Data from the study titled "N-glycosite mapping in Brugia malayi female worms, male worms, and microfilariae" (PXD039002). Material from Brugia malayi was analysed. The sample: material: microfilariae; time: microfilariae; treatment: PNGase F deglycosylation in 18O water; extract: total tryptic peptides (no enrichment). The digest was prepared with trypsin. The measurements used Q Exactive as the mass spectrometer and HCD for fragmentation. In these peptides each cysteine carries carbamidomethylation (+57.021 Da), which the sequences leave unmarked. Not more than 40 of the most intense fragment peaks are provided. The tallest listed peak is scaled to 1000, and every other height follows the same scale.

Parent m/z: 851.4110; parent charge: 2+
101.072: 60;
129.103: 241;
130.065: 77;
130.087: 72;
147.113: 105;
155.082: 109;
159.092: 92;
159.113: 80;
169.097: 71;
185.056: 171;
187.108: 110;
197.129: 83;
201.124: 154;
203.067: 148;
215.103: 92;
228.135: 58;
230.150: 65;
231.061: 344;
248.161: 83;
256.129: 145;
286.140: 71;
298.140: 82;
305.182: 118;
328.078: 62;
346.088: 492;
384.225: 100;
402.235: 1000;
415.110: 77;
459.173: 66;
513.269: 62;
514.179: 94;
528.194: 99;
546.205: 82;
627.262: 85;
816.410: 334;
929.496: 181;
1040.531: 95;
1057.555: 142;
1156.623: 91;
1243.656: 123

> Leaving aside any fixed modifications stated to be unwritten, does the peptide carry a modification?
No.

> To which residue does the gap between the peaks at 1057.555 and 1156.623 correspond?
A residue mass of 99.068, that of valine (V), matches the observed gap of 99.068.

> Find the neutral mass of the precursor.
The expression (m/z − 1.00728) × 2 evaluates to 1700.807 Da.

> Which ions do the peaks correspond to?
y1 +K	147.113
y2 +T	248.161
y3 +G	305.182
y4 +P	402.235
y8	816.410
y9 +I	929.496
y10 +Q	1057.555
y11 +V	1156.623
y12 +S	1243.656
b2 +DD	231.061
b3 +D	346.088
b4 +L	459.173
b5 +S	546.205
y1-H2O	129.103
y1-NH3	130.087
y2-H2O	230.150
y4-H2O	384.225
y5-H2O	513.269
y10-NH3	1040.531
b3-H2O	328.078
b5-H2O	528.194
b6-H2O	627.262
a2	203.067
internal-PG	155.082
internal-SV-CO	159.113
internal-SV-H2O	169.097
internal-SV	187.108
internal-LS	201.124
internal-VQ	228.135
internal-PGT	256.129
internal-IGD	286.140
immonium Q	101.072

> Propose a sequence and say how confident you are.
1. DDDLSVQIGDLEPGTK	0.99

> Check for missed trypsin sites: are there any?
There are none.

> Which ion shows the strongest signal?
The ion at m/z 402.235 is y4, corresponding to the last 4 residues (PGTK), charge 1+.

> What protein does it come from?
BMA-SAX-7, isoform i (Bma-sax-7, A0A1I9G775), residues 1015 to 1030; it is shared, with other genes numbering 1.

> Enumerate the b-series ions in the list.
b2, b3, b4 and b5.